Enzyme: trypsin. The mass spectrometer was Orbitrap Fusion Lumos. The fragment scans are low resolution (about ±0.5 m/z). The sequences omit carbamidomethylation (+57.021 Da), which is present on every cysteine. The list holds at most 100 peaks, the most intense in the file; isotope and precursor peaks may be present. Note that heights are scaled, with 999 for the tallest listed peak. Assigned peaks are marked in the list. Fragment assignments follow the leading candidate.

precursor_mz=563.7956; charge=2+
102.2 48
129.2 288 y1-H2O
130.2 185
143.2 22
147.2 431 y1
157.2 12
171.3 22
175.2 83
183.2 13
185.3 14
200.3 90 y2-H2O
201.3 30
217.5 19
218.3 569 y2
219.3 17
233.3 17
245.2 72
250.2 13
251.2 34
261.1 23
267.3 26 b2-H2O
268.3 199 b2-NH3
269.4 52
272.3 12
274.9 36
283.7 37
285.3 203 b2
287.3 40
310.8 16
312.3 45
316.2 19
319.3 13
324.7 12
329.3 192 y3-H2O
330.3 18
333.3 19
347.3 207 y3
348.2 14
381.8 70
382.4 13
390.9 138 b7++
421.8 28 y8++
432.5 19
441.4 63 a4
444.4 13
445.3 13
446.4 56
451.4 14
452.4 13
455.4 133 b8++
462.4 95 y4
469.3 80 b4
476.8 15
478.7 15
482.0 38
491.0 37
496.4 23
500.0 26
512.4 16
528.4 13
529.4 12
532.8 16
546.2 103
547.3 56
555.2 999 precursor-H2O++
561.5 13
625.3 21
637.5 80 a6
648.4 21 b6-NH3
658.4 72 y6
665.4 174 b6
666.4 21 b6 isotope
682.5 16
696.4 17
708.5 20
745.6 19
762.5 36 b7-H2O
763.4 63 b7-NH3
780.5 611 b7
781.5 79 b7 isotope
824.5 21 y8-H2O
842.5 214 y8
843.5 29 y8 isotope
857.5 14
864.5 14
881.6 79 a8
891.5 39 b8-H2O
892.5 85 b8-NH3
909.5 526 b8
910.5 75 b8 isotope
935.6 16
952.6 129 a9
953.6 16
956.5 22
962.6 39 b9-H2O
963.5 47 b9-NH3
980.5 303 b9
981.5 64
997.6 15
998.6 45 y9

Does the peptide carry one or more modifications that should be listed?
No, there is none to report.

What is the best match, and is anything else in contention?
1. QRPSPVDEAK - secure

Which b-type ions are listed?
b2, b4, b6, b7, b8 and b9.